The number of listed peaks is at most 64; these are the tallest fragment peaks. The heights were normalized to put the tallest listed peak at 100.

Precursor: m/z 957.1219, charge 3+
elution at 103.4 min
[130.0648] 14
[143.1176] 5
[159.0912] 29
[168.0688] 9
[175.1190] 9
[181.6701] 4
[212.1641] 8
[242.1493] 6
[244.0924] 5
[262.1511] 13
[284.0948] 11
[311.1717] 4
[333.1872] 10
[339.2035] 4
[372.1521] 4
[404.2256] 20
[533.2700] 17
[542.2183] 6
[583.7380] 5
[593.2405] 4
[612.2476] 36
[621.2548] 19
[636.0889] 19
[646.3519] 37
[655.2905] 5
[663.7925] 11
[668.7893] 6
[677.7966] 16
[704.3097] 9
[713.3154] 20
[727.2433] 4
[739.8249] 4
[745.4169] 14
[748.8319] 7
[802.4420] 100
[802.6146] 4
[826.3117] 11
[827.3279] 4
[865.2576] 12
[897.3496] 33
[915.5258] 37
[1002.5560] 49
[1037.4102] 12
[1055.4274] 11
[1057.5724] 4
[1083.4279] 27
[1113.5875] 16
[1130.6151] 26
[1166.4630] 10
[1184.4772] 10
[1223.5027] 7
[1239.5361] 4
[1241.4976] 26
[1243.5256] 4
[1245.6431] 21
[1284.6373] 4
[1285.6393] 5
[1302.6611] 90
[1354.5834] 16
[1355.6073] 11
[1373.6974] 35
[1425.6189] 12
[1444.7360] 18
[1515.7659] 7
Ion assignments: 175.1190 y1, 262.1511 y2, 333.1872 y3, 404.2256 y4, 533.2700 y5, 646.3519 y6, 745.4169 y7, 802.4420 y8, 915.5258 y9, 1002.5560 y10, 1130.6151 y11, 1245.6431 y12, 1302.6611 y13, 1373.6974 y14, 1444.7360 y15, 1515.7659 y16, 826.3117 b7, 897.3496 b8, 1083.4279 b9, 542.2183 b9++, 1184.4772 b10, 1241.4976 b11, 621.2548 b11++, 1354.5834 b12, 677.7966 b12++, 1425.6189 b13, 713.3154 b13++, 748.8319 b14++, 1113.5875 y11-NH3, 1285.6393 y13-NH3, 1166.4630 b10-H2O, 583.7380 b10-H2O++, 612.2476 b11-H2O++, 668.7893 b12-H2O++, 704.3097 b13-H2O++, 739.8249 b14-H2O++, 143.1176 a2, 242.1493 int GLA, 244.0924 int DQ, 372.1521 int AGDQ, 159.0912 immonium W
Rank 1: VAHDQC[Carbamidomethyl]DAWTGLAAAGDQSIGVLEAASR (prob. 99%)
Molecular formula: C120H189N37O43S
Calculated monoisotopic mass: 2868.3461 Da
Mass error: -0.8 ppm
Explained intensity: 83%
Protein match: ESX-3 secretion system protein EccA3 (eccA3, P9WPI3)
Protein's organism: Mycobacterium tuberculosis

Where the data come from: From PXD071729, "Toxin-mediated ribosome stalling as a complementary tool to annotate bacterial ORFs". The biological material was derived from Mycobacterium tuberculosis H37Rv. The digesting enzyme was trypsin. Spectra were acquired on Orbitrap Eclipse.